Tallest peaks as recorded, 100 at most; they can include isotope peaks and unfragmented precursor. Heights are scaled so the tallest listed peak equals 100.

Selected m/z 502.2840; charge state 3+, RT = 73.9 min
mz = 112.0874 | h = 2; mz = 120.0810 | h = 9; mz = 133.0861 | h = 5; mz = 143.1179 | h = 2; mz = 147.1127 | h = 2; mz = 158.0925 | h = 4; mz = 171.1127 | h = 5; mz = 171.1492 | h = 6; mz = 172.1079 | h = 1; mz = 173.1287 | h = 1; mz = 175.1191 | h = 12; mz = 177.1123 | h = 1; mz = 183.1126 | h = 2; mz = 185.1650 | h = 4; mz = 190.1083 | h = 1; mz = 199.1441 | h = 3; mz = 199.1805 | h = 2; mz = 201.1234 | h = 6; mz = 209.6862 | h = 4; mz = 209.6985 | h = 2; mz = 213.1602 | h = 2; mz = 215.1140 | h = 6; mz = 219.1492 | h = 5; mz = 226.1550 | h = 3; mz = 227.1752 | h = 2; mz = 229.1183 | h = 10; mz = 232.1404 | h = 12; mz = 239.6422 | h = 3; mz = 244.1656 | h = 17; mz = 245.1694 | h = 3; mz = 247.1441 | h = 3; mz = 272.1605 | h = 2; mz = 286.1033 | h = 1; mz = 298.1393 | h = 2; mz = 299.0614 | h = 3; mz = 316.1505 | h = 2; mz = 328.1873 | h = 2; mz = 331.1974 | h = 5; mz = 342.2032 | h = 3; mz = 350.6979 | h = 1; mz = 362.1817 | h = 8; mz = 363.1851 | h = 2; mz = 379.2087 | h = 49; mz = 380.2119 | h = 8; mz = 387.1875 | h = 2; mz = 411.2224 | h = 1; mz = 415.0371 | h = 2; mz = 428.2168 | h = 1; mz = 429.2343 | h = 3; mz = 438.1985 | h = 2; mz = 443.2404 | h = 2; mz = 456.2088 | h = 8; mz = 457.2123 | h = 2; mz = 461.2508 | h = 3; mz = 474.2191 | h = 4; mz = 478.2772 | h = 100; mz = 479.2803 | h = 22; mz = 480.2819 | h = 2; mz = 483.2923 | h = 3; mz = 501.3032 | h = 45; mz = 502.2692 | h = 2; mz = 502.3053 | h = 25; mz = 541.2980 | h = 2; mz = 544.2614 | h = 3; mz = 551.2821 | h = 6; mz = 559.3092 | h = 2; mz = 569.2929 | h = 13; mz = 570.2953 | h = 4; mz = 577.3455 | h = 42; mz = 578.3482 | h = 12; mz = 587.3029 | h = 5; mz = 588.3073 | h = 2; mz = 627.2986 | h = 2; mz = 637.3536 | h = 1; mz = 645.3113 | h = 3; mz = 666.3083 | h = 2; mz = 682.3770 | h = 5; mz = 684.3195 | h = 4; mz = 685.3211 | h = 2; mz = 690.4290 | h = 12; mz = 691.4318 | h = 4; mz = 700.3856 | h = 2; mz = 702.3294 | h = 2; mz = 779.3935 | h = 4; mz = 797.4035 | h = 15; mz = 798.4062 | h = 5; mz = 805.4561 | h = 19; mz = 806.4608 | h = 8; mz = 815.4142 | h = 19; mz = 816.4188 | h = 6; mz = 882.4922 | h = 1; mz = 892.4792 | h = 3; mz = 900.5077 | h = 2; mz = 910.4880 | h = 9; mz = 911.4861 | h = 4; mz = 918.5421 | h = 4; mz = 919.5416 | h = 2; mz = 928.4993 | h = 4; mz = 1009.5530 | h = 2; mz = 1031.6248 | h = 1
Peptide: LGTN[Deamidated]SLLDLVVFGR, 98%
Mods: deamidation on N4 | Elemental formula: C68H113N17O21 | Precursor error: +0.3 ppm | Matched intensity: 79% | Bonds covered: 12 of 13 | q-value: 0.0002 | Taxon: Cupriavidus necator | Observed mass: 1503.830 Da
Explained peaks:
112.09: Imm-R-NH3
120.08: Imm-F
143.12: a2
158.09: y1-NH3
171.11: b2
171.15: int VV-CO
173.13: int SL-CO
175.12: y1
183.11: int SL-H2O
185.17: int LV-CO
190.11: y3 2+
199.14: int VV
199.18: int LL-CO
201.12: int SL
213.16: int LV
215.11: y2-NH3
219.15: int VF-CO
227.18: int LL
229.12: int LD
232.14: y2
239.64: y4 2+
244.17: a3
245.17: a3 iso1
247.14: int VF
272.16: b3
298.14: int N[Deamidated]SL-H2O
316.15: int N[Deamidated]SL
328.19: int DLV
342.20: int LLD
362.18: y3-NH3
363.19: y3-NH3 iso1
379.21: y3
380.21: y3 iso1
387.19: b4
429.23: int N[Deamidated]SLL
456.21: b5-H2O
457.21: b5-H2O iso1
461.25: y4-NH3
474.22: b5
478.28: y4
479.28: y4 iso1
480.28: y4 iso2
559.31: a6
569.29: b6-H2O
570.30: b6-H2O iso1
577.35: y5
578.35: y5 iso1
587.30: b6
588.31: b6 iso1
682.38: b7-H2O
690.43: y6
691.43: y6 iso1
700.39: b7
797.40: b8-H2O
798.41: b8-H2O iso1
805.46: y7
806.46: y7 iso1
815.41: b8
816.42: b8 iso1
900.51: a9
910.49: b9-H2O
911.49: b9-H2O iso1
918.54: y8
919.54: y8 iso1
928.50: b9
1009.55: b10-H2O
1031.62: y9

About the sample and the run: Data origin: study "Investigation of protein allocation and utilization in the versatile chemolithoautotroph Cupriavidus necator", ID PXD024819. This one is from Cupriavidus necator H16. The sample was digested using trypsin. Instrument and fragmentation method: Q Exactive HF, HCD.